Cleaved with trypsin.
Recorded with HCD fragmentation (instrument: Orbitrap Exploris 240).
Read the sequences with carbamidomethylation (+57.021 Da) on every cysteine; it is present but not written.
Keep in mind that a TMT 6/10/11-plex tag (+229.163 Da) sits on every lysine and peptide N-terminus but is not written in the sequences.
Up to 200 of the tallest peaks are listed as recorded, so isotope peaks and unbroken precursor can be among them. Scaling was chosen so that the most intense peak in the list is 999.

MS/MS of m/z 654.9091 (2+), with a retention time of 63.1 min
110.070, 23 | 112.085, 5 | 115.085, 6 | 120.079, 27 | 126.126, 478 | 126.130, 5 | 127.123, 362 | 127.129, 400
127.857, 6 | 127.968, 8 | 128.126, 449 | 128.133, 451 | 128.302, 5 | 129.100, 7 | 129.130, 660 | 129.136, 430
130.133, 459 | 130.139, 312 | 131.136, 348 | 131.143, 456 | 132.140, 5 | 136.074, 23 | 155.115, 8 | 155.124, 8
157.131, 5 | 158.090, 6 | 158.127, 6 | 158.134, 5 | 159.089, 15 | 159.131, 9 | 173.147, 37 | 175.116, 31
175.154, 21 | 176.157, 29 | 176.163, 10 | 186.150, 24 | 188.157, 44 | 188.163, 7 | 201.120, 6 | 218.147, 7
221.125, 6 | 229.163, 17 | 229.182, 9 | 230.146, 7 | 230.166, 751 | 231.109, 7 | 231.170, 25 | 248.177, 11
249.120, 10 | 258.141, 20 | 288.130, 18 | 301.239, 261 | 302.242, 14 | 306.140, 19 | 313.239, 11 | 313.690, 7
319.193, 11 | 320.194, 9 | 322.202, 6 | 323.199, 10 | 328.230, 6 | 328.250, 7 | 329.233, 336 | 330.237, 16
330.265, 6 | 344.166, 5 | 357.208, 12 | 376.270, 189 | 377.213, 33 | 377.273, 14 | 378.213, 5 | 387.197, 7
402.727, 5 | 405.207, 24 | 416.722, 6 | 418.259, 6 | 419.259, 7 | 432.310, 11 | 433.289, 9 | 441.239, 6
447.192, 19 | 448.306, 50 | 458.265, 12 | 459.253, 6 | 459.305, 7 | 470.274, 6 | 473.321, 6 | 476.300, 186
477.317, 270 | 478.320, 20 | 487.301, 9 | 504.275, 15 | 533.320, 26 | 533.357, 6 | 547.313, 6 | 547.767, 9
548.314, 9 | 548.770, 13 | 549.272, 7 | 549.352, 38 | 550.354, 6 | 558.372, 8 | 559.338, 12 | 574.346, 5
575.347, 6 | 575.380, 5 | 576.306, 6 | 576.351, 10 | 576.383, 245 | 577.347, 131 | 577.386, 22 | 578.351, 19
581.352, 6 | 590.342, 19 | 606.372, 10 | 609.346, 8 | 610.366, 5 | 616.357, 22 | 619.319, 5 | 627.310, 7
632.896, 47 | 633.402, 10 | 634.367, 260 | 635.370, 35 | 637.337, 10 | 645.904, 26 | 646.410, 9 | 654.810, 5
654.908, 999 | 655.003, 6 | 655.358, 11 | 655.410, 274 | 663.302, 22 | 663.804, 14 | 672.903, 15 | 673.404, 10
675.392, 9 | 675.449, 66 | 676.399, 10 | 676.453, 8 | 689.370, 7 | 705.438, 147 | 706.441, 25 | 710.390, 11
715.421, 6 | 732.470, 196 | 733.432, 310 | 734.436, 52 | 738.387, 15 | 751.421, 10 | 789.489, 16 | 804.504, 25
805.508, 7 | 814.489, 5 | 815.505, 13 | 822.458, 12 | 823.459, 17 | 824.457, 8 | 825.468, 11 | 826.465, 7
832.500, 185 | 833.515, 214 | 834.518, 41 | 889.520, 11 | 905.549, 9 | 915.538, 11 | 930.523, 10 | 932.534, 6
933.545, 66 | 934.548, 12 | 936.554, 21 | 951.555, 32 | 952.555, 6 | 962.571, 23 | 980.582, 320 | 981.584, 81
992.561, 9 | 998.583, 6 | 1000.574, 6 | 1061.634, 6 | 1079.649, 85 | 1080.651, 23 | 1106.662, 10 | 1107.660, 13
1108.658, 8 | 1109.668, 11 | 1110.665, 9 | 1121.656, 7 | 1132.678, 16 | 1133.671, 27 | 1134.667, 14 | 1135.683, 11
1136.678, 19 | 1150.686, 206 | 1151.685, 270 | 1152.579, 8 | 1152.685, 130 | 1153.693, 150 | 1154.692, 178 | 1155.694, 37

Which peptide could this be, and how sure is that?
VFTGVVTK
Match probability: 0.99

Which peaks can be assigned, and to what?
120.079 imm. F, 126.126 tag reporter, 126.130 tag reporter, 127.123 tag reporter, 127.129 tag reporter, 128.126 tag reporter, 128.133 tag reporter, 129.130 tag reporter, 129.136 tag reporter, 130.133 tag reporter, 130.139 tag reporter, 131.136 tag reporter, 131.143 tag reporter, 132.140 tag reporter isotope, 201.120 int. VT, 221.125 int. FT-CO, 230.166 intact tag, 231.109 int. FT-H2O, 231.170 intact tag isotope, 249.120 int. FT, 258.141 int. TGV, 288.130 int. FTG-H2O, 301.239 a(1), 302.242 a(1) isotope, 306.140 int. FTG, 329.233 b(1), 330.237 b(1) isotope, 357.208 int. TGVV, 376.270 y(1), 377.273 y(1) isotope, 405.207 int. FTGV, 448.306 a(2), 459.305 y(2)-H2O, 476.300 b(2), 477.317 y(2), 478.320 y(2) isotope, 549.352 a(3), 550.354 a(3) isotope, 558.372 y(3)-H2O, 559.338 b(3)-H2O, 576.383 y(3), 577.347 b(3), 577.386 y(3) isotope, 578.351 b(3) isotope, 606.372 a(4), 616.357 b(4)-H2O, 634.367 b(4), 635.370 b(4) isotope, 645.904 precursor-H2O²⁺, 646.410 precursor-H2O²⁺ isotope, 654.908 precursor²⁺, 655.410 precursor²⁺ isotope, 675.449 y(4), 676.453 y(4) isotope, 705.438 a(5), 706.441 a(5) isotope, 715.421 b(5)-H2O, 732.470 y(5), 733.432 b(5), 734.436 b(5) isotope, 804.504 a(6), 805.508 a(6) isotope, 814.489 b(6)-H2O, 815.505 y(6)-H2O, 832.500 b(6), 833.515 y(6), 834.518 y(6) isotope, 905.549 a(7), 915.538 b(7)-H2O, 933.545 b(7), 934.548 b(7) isotope, 962.571 y(7)-H2O, 980.582 y(7), 981.584 y(7) isotope

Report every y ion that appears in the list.
y1, y2, y3, y4, y5, y6 and y7.

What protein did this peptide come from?
Cell division cycle and apoptosis regulator protein 1 (Ccar1, Q8CH18), residues 146 to 153.

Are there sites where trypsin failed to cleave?
No, none.

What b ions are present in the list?
b1, b2, b3, b4, b5, b6 and b7.